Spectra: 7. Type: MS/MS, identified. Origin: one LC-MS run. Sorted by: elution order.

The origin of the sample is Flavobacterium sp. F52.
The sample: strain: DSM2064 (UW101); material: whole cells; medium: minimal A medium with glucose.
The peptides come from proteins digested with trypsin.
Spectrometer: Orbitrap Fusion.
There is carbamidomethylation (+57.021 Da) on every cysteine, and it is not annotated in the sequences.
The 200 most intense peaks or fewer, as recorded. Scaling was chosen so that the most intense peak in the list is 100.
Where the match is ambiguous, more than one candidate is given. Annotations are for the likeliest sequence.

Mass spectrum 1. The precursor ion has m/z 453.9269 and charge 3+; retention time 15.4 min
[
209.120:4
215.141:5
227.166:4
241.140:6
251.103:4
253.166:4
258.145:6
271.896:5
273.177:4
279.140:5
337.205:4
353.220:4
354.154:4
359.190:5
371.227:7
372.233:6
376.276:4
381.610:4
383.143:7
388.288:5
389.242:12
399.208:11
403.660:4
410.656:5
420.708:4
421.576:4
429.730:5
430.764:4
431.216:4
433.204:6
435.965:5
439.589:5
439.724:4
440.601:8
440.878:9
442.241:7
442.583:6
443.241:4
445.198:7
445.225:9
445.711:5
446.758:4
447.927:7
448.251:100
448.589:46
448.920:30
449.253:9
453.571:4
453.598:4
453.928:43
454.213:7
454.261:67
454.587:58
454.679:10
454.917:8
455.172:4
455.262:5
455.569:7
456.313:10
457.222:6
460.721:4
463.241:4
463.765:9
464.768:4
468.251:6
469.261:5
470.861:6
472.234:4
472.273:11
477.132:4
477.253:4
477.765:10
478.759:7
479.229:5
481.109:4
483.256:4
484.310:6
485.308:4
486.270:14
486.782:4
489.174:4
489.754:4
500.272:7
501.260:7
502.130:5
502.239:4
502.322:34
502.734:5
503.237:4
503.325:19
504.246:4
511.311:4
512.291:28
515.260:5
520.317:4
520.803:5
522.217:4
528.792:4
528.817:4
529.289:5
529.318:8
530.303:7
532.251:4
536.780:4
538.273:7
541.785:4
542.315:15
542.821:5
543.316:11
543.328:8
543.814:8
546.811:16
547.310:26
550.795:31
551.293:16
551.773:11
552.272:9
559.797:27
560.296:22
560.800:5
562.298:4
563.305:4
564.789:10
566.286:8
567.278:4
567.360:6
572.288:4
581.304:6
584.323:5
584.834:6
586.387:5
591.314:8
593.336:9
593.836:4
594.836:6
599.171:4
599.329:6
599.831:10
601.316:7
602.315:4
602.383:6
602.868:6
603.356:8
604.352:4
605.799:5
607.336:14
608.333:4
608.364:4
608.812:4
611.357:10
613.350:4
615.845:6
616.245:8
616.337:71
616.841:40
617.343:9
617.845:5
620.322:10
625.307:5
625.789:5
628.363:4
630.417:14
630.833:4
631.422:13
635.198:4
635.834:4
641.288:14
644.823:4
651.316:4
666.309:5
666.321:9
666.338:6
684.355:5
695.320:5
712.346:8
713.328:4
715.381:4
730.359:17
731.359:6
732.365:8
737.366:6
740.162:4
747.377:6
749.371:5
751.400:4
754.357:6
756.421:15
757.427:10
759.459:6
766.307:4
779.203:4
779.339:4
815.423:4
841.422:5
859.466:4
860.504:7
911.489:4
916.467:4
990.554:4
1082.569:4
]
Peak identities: y2-H2O 258.15 | b3-H2O 353.22 | int(TEK) 359.19 | b3 371.23 | y3 389.24 | b7++ 429.73 | prec-H2O+++ 447.93 | prec-NH3+++ 448.25 | prec-NH3+++ M+1 448.59 | prec-NH3+++ M+2 448.92 | prec-NH3+++ M+3 449.25 | prec+++ 453.93 | prec+++ M+1 454.26 | a4 472.27 | y4-H2O 484.31 | b8++ 486.27 | b4 500.27 | y4 502.32 | y4 M+1 503.33 | y9-H2O++ 550.80 | y9-H2O++ M+1 551.29 | y9++ 559.80 | y9++ M+1 560.30 | y9++ M+2 560.80 | b5 601.32 | b5 M+1 602.32 | b10++ 607.34 | y10++ 616.34 | y10++ M+1 616.84 | y10++ M+2 617.34 | y10++ M+3 617.85 | y5 630.42 | b6-H2O 712.35 | b6-NH3 713.33 | b6 730.36 | b6 M+1 731.36 | y6 759.46 | b7-NH3 841.42 | y7 860.50
Proposed peptide: KIEETEKLIEK - 99%

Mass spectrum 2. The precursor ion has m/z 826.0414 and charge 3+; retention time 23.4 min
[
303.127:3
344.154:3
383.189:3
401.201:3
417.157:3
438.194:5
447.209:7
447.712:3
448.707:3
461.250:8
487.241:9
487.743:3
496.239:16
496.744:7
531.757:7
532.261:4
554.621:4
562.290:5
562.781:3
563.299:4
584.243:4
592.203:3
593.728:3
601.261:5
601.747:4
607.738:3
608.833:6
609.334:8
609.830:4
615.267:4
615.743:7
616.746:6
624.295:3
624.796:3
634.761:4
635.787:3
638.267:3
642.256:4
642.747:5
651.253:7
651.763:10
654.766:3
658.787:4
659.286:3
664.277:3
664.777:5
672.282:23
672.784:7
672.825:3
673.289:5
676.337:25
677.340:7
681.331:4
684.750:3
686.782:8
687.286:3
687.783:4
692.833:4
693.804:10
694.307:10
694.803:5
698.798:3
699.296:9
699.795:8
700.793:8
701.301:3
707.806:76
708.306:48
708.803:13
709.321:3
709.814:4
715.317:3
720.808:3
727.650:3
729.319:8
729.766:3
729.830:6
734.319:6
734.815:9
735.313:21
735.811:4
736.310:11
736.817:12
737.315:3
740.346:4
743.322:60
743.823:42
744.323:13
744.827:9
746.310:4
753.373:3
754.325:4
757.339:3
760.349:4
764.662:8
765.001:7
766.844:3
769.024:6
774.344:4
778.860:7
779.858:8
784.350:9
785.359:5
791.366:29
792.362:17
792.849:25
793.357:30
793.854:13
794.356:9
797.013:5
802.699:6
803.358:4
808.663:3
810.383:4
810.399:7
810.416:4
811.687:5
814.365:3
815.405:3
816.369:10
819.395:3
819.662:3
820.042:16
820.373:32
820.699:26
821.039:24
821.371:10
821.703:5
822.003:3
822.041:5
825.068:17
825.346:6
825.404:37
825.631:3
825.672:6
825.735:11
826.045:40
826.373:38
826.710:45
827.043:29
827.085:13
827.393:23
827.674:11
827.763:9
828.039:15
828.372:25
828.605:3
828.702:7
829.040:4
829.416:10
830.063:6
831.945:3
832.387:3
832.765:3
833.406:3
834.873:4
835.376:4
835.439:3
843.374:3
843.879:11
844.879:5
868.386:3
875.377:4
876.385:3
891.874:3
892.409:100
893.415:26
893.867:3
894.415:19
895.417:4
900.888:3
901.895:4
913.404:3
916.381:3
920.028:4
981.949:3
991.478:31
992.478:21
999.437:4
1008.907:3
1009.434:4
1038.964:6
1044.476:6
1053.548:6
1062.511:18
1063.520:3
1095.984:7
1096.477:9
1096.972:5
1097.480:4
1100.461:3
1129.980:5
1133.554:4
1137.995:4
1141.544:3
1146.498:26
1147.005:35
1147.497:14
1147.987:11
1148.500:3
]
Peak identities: b4-H2O 383.19 | b4 401.20 | y8-NH3++ 438.19 | y4 461.25 | y9-H2O++ 487.24 | y9-H2O++ M+1 487.74 | y9++ 496.24 | y9++ M+1 496.74 | y10++ 531.76 | y10++ M+1 532.26 | y5 562.29 | b11++ 615.27 | y12++ 624.30 | y12++ M+1 624.80 | b12++ 672.28 | b12++ M+1 672.78 | b12++ M+2 673.29 | y6 676.34 | y6 M+1 677.34 | b13-H2O++ 698.80 | b13-NH3++ 699.30 | b13-NH3++ M+1 699.80 | b13++ 707.81 | b13++ M+1 708.31 | b13++ M+2 708.80 | b14-H2O++ 734.32 | b14-NH3++ 734.82 | b14++ 743.32 | b14++ M+1 743.82 | b14++ M+2 744.32 | b14++ M+3 744.83 | y21+++ 764.66 | y21+++ M+1 765.00 | y7-NH3 774.34 | b15-NH3++ 784.35 | y7 791.37 | b15++ 792.85 | b15++ M+1 793.36 | b15++ M+2 793.85 | b15++ M+3 794.36 | prec-H2O+++ 820.04 | prec-NH3+++ 820.37 | prec+++ 826.05 | prec+++ M+1 826.37 | prec+++ M+2 826.71 | prec+++ M+3 827.04 | b16-NH3++ 834.87 | b16-NH3++ M+1 835.38 | b16++ 843.37 | y8-NH3 875.38 | y8-NH3 M+1 876.39 | b17-H2O++ 891.87 | y8 892.41 | y8 M+1 893.42 | y8 M+2 894.42 | y8 M+3 895.42 | b17++ 900.89 | y9 991.48 | y9 M+1 992.48 | b19-H2O++ 999.44 | y10 1062.51 | y10 M+1 1063.52 | y20++ 1095.98 | y20++ M+1 1096.48 | y20++ M+2 1096.97 | y20++ M+3 1097.48 | y11 1133.55 | y21-NH3++ 1138.00 | y21++ 1146.50 | y21++ M+1 1147.01 | y21++ M+2 1147.50
Proposed peptide: AITDDQMHGPYNAAVTDNTTNAR - 99%

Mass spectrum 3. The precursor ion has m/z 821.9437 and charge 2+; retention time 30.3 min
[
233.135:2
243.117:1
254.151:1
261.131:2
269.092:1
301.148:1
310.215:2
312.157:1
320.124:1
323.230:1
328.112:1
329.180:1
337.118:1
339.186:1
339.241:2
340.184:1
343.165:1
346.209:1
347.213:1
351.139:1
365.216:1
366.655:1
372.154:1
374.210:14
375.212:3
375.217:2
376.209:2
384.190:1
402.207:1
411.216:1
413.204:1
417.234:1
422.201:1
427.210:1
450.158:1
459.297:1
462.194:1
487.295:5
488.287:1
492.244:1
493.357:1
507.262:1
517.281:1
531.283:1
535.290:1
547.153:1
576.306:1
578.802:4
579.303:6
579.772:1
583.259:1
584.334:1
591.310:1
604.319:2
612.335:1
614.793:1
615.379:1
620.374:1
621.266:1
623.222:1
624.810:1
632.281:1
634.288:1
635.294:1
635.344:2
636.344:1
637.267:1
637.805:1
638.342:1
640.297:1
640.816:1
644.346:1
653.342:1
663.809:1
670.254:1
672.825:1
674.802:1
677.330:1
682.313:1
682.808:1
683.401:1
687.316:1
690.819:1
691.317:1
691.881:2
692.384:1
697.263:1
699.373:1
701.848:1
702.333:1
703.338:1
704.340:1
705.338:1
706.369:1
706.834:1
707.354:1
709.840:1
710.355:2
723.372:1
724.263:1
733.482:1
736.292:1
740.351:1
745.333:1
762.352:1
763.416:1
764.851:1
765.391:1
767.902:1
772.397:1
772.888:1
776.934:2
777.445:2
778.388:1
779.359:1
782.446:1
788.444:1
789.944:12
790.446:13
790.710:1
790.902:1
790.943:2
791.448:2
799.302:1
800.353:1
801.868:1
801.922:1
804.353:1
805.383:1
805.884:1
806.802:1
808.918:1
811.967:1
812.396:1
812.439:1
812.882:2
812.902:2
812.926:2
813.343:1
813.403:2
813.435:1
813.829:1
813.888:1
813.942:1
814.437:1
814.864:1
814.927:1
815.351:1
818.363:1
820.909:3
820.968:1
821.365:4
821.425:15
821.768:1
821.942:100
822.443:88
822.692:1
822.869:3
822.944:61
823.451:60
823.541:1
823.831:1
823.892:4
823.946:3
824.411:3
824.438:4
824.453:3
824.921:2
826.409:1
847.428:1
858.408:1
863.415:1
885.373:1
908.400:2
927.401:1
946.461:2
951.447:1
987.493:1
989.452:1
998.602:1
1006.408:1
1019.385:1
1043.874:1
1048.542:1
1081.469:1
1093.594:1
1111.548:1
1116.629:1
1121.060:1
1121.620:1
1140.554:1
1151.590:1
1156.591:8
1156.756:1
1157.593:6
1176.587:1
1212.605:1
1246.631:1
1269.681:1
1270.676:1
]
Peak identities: a2 233.14 | b2-H2O 243.12 | b2 261.13 | int(KDG) 301.15 | b3-CH4SO 310.22 | int(PIK) 339.24 | b3 374.21 | b3 M+1 375.21 | a4 459.30 | b4 487.30 | y10++ 578.80 | y11++ 635.34 | y12++ 691.88 | y12++ M+1 692.38 | y6 703.34 | prec-CH4SO++ 789.94 | prec-CH4SO++ M+1 790.45 | prec-CH4SO++ M+2 790.94 | prec-CH4SO++ M+3 791.45 | y7-H2O 800.35 | y7 818.36 | prec++ 821.94 | prec++ M+1 822.44 | prec++ M+2 822.94 | prec++ M+3 823.45 | y8 946.46 | y10 1156.59 | y10 M+1 1157.59 | y11 1269.68
Proposed peptide: M[Oxidation]LIIPIKDGENIDR - 90%

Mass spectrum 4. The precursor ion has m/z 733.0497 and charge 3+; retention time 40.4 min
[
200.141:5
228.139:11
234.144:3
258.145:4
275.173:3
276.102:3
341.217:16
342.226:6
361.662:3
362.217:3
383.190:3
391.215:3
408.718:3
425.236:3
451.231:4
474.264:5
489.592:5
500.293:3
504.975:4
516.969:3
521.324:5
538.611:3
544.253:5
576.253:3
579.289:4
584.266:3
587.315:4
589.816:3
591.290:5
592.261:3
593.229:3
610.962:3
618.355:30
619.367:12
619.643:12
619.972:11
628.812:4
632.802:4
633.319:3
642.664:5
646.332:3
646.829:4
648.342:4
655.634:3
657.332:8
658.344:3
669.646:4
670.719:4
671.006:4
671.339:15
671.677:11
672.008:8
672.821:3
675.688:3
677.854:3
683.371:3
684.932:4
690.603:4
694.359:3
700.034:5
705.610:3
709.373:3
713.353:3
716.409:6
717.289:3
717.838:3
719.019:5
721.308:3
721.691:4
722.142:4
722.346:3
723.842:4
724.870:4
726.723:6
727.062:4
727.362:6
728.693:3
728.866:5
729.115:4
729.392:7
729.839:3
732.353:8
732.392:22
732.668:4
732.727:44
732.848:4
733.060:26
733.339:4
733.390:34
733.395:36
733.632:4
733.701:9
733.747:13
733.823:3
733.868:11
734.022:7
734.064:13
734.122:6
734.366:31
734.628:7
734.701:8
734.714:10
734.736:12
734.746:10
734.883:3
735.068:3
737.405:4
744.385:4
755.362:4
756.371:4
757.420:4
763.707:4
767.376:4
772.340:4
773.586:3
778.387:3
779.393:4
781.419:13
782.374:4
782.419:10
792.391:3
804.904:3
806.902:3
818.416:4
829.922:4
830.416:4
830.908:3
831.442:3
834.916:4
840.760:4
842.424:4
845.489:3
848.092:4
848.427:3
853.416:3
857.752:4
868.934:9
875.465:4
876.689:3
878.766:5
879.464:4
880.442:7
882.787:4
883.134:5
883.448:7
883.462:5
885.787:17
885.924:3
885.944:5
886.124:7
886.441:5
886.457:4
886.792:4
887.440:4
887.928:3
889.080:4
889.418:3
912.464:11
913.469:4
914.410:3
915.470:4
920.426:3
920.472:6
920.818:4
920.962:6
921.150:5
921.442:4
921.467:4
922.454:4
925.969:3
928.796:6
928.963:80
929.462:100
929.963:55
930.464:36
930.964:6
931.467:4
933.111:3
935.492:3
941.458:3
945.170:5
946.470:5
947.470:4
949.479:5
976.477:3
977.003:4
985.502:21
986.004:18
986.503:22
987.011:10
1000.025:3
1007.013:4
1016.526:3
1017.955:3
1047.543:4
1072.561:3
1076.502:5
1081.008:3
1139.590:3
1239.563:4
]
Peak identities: a2 200.14 | b2 228.14 | y2-NH3 258.15 | y2 275.17 | b3 341.22 | y6++ 391.22 | y5 618.36 | y15+++ 619.64 | y15+++ M+1 619.97 | prec-NH3+++ 727.36 | y12++ 756.37 | y6 781.42 | y6 M+1 782.42 | y13++ 829.92 | y14++ 880.44 | y7 912.46 | y7 M+1 913.47 | y15++ 928.96 | y15++ M+1 929.46 | y15++ M+2 929.96 | y15++ M+3 930.46 | y16-NH3++ 977.00 | y16++ 985.50 | y16++ M+1 986.00 | y16++ M+2 986.50 | y16++ M+3 987.01 | y9 1139.59
Proposed peptide: NIIPTFKEDQVMYPFVQK - 90%

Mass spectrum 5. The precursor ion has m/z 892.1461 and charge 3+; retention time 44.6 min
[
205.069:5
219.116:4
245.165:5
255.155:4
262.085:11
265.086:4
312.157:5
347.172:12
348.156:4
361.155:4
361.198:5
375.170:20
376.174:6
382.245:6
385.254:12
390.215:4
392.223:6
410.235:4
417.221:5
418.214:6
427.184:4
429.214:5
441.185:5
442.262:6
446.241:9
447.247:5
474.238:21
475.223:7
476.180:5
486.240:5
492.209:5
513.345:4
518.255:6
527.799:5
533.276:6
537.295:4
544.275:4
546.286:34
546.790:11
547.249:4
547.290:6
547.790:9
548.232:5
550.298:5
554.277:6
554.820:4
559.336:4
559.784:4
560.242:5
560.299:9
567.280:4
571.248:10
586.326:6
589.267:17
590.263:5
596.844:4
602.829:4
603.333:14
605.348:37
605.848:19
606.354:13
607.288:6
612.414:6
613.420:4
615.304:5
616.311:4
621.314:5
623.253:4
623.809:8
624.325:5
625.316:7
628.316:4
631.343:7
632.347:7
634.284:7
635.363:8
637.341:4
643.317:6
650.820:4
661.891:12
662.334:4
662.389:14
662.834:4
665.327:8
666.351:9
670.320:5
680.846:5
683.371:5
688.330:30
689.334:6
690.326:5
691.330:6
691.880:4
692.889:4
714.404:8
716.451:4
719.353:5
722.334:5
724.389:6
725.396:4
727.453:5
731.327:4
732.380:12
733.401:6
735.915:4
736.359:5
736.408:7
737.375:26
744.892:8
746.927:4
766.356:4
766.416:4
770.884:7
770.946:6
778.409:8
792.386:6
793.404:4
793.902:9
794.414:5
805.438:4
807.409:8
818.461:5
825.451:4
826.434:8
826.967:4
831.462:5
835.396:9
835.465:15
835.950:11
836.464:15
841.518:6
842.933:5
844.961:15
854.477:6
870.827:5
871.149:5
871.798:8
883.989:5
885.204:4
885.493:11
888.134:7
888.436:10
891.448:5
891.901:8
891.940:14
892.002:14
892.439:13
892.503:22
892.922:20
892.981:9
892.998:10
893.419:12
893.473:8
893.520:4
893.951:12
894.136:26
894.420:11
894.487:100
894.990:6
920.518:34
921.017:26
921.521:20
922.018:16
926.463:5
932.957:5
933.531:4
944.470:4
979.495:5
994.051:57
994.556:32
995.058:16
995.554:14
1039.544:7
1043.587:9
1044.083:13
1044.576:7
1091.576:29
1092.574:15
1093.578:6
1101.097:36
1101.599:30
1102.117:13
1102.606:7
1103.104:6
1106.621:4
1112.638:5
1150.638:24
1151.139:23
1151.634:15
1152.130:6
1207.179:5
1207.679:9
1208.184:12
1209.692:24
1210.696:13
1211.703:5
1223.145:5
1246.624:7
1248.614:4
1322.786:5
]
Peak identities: b3 262.09 | a4 347.17 | int(EAF) 348.16 | b4 375.17 | b4 M+1 376.17 | y3 385.25 | a5 446.24 | a5 M+1 447.25 | b5 474.24 | int(M[Oxidation]IVD) 475.22 | y4 513.35 | b6-H2O 571.25 | b6 589.27 | y11-NH3++ 596.84 | y11++ 605.35 | y11++ M+1 605.85 | y11++ M+2 606.35 | y5 612.41 | y5 M+1 613.42 | y12++ 661.89 | y12++ M+1 662.39 | b7-H2O 670.32 | b7 688.33 | b7 M+1 689.33 | y6 727.45 | y14++ 770.95 | a8 807.41 | b8 835.40 | y15++ 835.47 | y17++ 920.52 | y17++ M+1 921.02 | y17++ M+2 921.52 | y17++ M+3 922.02 | y18++ 994.05 | y18++ M+1 994.56 | y18++ M+2 995.06 | y18++ M+3 995.55 | y19++ 1043.59 | y19++ M+1 1044.08 | y19++ M+2 1044.58 | y20++ 1101.10 | y20++ M+1 1101.60 | y10 1112.64 | y21++ 1150.64 | y21++ M+1 1151.14 | y21++ M+2 1151.63 | y21++ M+3 1152.13 | y22++ 1207.18 | y22++ M+1 1207.68 | y22++ M+2 1208.18 | y11 1209.69 | y11 M+1 1210.70 | y11 M+2 1211.70 | y12 1322.79
Proposed peptide: GGM[Oxidation]IVDVFGIEAFLPGSQIDVKPIR - 99%

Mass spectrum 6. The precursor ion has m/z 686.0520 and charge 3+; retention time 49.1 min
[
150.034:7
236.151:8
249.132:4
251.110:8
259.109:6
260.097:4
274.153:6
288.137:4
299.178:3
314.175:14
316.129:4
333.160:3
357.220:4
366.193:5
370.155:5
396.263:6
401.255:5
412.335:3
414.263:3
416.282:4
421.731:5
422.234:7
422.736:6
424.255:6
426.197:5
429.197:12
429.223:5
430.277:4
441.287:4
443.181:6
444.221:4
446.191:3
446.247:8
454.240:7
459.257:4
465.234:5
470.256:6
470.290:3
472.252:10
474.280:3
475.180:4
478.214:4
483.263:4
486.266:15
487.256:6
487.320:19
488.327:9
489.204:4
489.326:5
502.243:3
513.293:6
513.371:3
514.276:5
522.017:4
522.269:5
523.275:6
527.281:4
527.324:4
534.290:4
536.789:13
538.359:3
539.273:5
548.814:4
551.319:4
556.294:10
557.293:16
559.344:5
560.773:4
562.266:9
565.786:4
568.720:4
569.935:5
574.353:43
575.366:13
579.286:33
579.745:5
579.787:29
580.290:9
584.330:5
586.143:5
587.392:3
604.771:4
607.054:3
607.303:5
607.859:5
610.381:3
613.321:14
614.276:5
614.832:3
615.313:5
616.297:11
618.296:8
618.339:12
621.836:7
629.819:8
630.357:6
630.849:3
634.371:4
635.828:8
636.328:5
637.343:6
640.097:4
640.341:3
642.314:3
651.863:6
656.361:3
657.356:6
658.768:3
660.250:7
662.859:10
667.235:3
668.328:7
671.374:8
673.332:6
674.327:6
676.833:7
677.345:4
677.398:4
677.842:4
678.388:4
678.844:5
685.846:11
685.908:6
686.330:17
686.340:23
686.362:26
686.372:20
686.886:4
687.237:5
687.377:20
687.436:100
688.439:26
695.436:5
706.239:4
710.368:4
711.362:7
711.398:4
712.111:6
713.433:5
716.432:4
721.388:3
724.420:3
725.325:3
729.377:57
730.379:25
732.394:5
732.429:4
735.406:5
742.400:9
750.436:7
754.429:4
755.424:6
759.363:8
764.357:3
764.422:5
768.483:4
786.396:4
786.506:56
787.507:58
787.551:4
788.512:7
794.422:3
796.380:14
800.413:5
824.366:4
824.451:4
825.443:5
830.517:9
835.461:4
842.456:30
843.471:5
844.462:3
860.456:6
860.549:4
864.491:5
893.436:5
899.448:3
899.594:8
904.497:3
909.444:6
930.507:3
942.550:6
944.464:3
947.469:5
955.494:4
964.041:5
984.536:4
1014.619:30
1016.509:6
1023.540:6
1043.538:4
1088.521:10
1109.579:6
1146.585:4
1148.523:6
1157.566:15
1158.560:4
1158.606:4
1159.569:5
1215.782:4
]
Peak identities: y4 416.28 | b8++ 421.73 | int(GEEI) 429.20 | y9-H2O++ 441.29 | a5 459.26 | y5-NH3 470.29 | b5 487.26 | y5 487.32 | y5 M+1 488.33 | y5 M+2 489.33 | y6 574.35 | b11++ 579.29 | b11++ M+1 579.79 | b11++ M+2 580.29 | y12++ 607.86 | b6 616.30 | b12++ 635.83 | b12++ M+1 636.33 | b7-H2O 711.36 | b7 729.38 | b7 M+1 730.38 | y8-H2O 768.48 | y8 786.51 | y8 M+1 787.51 | y8 M+2 788.51 | b8-H2O 824.45 | b8-NH3 825.44 | b8 842.46 | y9 899.59 | y18++ 942.55 | y10 1014.62 | b11 1157.57 | b11 M+1 1158.56
Proposed peptide: TAKGEEILEADIVLSAVGIK - 99%

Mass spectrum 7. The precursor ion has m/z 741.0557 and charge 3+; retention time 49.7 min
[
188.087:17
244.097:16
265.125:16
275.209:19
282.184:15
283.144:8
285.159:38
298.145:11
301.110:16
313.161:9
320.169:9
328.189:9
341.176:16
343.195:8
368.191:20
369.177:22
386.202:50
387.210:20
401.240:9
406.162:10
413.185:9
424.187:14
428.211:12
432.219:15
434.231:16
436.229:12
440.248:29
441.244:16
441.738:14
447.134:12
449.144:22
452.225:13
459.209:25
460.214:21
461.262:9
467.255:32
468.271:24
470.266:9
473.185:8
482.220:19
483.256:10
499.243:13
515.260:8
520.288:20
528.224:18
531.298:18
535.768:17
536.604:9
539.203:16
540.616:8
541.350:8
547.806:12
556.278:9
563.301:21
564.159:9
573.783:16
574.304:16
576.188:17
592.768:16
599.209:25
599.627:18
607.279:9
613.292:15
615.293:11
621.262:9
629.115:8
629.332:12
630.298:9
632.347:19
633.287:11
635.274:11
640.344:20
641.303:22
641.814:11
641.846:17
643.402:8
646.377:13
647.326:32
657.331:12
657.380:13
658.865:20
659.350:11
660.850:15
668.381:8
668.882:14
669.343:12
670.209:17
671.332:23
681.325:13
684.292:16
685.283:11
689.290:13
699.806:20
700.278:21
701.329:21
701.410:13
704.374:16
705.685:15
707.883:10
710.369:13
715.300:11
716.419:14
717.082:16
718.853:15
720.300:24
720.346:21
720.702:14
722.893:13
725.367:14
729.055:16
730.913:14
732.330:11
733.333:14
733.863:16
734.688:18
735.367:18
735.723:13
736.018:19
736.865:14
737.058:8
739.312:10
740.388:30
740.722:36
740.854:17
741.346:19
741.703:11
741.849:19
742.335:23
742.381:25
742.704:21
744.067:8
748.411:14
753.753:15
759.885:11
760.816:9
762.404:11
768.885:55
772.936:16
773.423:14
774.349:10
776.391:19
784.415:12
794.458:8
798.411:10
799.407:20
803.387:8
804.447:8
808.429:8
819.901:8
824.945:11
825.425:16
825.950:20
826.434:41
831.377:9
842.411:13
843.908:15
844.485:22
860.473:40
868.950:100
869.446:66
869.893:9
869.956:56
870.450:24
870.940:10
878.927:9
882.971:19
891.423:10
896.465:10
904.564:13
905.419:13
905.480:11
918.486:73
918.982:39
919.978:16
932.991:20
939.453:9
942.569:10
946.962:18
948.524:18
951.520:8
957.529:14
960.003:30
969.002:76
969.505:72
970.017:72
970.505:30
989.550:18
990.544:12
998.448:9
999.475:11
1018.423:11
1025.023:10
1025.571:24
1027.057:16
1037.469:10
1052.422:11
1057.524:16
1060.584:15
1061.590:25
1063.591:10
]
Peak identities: y2 275.21 | b3 285.16 | int(IVD) 328.19 | b4-H2O 368.19 | b4-NH3 369.18 | b4 386.20 | int(ITVS) 401.24 | int(EEF) 406.16 | int(SIEE) 459.21 | b5-H2O 467.26 | int(VDEE) 473.19 | y5 646.38 | y12++ 704.37 | y13-H2O++ 759.89 | y13++ 768.89 | y14++ 825.43 | y7 860.47 | y15++ 868.95 | y15++ M+1 869.45 | y15++ M+2 869.96 | y15++ M+3 870.45 | y16++ 918.49 | y16++ M+1 918.98 | y17-H2O++ 960.00 | y17++ 969.00 | y17++ M+1 969.51 | y18++ 1025.57 | y9 1060.58
Proposed peptide: GNITVSIEEFASIVDEEIKK - 99%